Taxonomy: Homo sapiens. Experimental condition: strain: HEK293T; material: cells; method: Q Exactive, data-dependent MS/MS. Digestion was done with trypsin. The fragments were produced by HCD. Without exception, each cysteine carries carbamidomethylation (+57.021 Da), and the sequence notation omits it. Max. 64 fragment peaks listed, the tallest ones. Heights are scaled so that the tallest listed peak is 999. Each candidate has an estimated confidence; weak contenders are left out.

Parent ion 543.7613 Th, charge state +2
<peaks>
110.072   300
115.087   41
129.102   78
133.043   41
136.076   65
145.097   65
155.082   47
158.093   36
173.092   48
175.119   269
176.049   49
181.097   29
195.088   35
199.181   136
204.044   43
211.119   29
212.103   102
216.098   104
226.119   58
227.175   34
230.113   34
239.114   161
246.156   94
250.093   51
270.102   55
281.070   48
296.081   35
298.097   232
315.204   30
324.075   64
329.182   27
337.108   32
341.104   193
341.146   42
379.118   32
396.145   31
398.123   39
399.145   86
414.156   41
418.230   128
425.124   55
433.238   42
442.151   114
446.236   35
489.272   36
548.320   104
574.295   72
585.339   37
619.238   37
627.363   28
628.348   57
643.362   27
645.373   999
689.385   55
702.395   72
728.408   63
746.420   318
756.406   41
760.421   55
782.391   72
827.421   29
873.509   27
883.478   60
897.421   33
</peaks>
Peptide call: [Carbamyl]-CHTPPLYR (99%)
Calculated monoisotopic mass: 1085.5076 Da
Bond coverage: 5 of 7
Protein's organism: Homo sapiens
Marked peaks: 645.373 (y5) | 746.420 (y6) | 110.072 (H immonium) | 175.119 (y1) | 341.104 (b2) | 239.114 (int. HT) | 442.151 (b3) | 548.320 (y4) | 136.076 (Y immonium) | 728.408 (y6-18) | 883.478 (y7) | 628.348 (y5-17) | 270.102 (b4^2) | 176.049 (a1) | 204.044 (b1) | 433.238 (y7-18^2) | 133.043 (C(cam) immonium) | 414.156 (a3) | 158.093 (y1-17) | 211.119 (int. HT-28)